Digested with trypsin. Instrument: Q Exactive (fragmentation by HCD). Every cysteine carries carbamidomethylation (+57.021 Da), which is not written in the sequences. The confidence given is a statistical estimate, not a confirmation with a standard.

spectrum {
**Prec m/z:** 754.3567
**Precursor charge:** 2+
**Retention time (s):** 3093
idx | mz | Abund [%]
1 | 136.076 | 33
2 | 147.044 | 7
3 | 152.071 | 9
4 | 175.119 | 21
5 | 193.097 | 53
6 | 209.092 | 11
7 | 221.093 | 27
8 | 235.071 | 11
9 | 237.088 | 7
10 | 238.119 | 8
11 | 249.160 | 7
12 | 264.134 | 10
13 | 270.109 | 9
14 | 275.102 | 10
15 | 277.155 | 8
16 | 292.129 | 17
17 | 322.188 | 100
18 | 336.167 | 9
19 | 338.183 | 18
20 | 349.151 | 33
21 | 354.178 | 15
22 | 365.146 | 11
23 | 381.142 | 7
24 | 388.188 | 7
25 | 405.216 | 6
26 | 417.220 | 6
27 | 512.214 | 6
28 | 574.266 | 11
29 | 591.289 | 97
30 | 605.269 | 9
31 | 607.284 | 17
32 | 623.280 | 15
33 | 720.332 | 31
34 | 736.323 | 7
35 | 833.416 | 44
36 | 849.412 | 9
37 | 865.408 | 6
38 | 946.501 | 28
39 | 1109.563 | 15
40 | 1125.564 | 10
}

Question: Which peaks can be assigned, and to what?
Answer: {"175.119": "y1 +R", "338.183": "y2 +Y", "221.093": "b2 +GY", "292.129": "b3 +A", "349.151": "b4 +G", "512.214": "b5 +Y", "193.097": "a2", "264.134": "a3", "136.076": "immonium Y"}

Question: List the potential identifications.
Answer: GYAGYFDLWPYR - 99%

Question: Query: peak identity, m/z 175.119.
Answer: m/z 175.119 is labelled y1, which refers to the last residue (R), charge 1+.

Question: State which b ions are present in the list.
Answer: b2, b3, b4 and b5.

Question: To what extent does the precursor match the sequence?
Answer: Calc. m/z 754.3539, error +3.7 ppm.

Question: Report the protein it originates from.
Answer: RNA-binding motif protein, X-linked-like-3 (RBMXL3, Q8N7X1), residues 132 to 143.